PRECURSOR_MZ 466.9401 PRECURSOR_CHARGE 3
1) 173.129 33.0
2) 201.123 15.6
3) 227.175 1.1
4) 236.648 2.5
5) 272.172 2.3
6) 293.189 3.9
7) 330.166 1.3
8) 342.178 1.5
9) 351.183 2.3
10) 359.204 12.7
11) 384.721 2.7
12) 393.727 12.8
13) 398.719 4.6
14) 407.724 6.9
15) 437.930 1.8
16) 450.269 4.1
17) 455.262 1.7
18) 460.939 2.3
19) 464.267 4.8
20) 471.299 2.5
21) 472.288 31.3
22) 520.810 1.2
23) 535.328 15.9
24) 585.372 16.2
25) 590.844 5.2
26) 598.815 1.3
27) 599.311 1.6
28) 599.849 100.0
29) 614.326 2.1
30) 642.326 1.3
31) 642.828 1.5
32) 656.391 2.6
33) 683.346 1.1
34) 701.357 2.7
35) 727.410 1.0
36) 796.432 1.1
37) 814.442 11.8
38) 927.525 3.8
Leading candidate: SLEQRSLILSPR
Conf.: very strong
PTMs: none
Molecular formula: C60H107N19O19
Calculated monoisotopic mass: 1397.7991 Da
Precursor neutral mass: 1397.798 Da
Order taken from the database: P11-R12
Peak identities:
1) 173.129 33.0 a2
2) 201.123 15.6 b2
3) 227.175 1.1 internal LI
4) 236.648 2.5 y4 2+
5) 272.172 2.3 y2
6) 293.189 3.9 y5 2+
7) 330.166 1.3 b3
8) 342.178 1.5 y3-NH3
9) 351.183 2.3 b6 2+
10) 359.204 12.7 y3
11) 384.721 2.7 unassigned
12) 393.727 12.8 unassigned
13) 398.719 4.6 b7-H2O 2+
14) 407.724 6.9 b7 2+
15) 437.930 1.8 y11 3+
16) 450.269 4.1 unassigned
17) 455.262 1.7 y4-NH3
18) 460.939 2.3 precursor-H2O 3+
19) 464.267 4.8 b8 2+
20) 471.299 2.5 y8 2+
21) 472.288 31.3 y4
22) 520.810 1.2 b9 2+
23) 535.328 15.9 y9 2+
24) 585.372 16.2 y5
25) 590.844 5.2 y10-H2O 2+
26) 598.815 1.3 unassigned
27) 599.311 1.6 unassigned
28) 599.849 100.0 y10 2+
29) 614.326 2.1 b5
30) 642.326 1.3 unassigned
31) 642.828 1.5 unassigned
32) 656.391 2.6 y11 2+
33) 683.346 1.1 b6-H2O
34) 701.357 2.7 b6
35) 727.410 1.0 unassigned
36) 796.432 1.1 b7-H2O
37) 814.442 11.8 b7
38) 927.525 3.8 b8

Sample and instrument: Recorded for this sample: run type: standard. Which fragmentation method? HCD. Material: synthetic peptides.